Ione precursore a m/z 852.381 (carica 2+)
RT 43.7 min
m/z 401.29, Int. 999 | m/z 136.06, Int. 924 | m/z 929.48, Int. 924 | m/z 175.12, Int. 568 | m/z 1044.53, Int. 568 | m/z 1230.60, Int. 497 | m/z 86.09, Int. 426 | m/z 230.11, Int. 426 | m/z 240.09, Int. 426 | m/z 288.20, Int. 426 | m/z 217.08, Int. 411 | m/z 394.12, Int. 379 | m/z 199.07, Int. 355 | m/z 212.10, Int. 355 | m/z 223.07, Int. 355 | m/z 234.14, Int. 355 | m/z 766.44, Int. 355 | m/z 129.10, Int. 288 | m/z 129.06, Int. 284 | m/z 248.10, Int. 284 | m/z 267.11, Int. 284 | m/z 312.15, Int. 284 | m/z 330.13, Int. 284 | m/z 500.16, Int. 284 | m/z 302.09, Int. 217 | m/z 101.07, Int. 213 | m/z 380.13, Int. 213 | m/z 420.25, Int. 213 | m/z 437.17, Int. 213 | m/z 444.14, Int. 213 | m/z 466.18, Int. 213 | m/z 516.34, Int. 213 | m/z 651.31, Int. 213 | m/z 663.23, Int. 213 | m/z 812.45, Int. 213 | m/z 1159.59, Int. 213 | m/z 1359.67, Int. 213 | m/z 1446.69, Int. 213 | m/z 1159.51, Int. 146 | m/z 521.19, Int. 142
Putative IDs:
#1 QESEADDYSYDLLR (very strong, 99%)
Calculated mass: 1702.7322 Da
Explained intensity: 47%
Measured neutral mass: 1702.747 Da
Peak assignments: 401.29 -> y(3), 929.48 -> y(7), 175.12 -> y(1), 1044.53 -> y(8), 1230.60 -> y(10), 86.09 -> L/I immonium, 230.11 -> a(2), 240.09 -> b(2)-H2O, 288.20 -> y(2), 394.12 -> internal DDY, 766.44 -> y(6), 516.34 -> y(4), 1446.69 -> y(12), 1159.51 -> y(9)

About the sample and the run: Protease used: trypsin.